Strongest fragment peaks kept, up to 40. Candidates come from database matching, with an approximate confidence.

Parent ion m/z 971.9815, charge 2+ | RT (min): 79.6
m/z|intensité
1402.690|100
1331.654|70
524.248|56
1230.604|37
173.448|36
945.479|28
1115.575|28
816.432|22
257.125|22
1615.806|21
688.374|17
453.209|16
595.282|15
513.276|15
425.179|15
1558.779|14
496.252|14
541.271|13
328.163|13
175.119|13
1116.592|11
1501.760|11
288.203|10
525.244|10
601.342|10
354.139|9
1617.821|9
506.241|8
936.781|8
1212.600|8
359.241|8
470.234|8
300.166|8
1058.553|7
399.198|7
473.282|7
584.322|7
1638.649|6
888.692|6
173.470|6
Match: AANAGGVATS(+27.99)GLEQSQNALR
Confidence in the match: 0.90
PTMs: formylation on S10
Formula: C78H131N27O31
Calculated monoisotopic mass: 1941.9504 Da
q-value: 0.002
Peak annotations: 175.119 [y1+], 257.125 [b3+], 288.203 [y2+], 300.166 [a4+], 328.163 [b4+], 359.241 [y3+], 425.179 [b6-NH3+], 473.282 [y4+], 513.276 [a7+], 524.248 [b7-NH3+], 541.271 [b7+], 595.282 [b8-NH3+], 601.342 [y5+], 688.374 [y6+], 816.432 [y7+], 945.479 [y8+], 1058.553 [y9+], 1115.575 [y10+], 1212.600 [y11-H2O+], 1230.604 [y11+], 1331.654 [y12+], 1402.690 [y13+], 1501.760 [y14+], 1558.779 [y15+], 1615.806 [y16+]

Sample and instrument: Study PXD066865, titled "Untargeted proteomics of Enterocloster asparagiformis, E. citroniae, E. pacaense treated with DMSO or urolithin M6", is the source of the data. Sample details: material: cell lysate; treatment: vehicle (DMSO); time: 4 h. Proteins were subjected to digestion with trypsin. Tandem mass spectra were obtained on Orbitrap Fusion.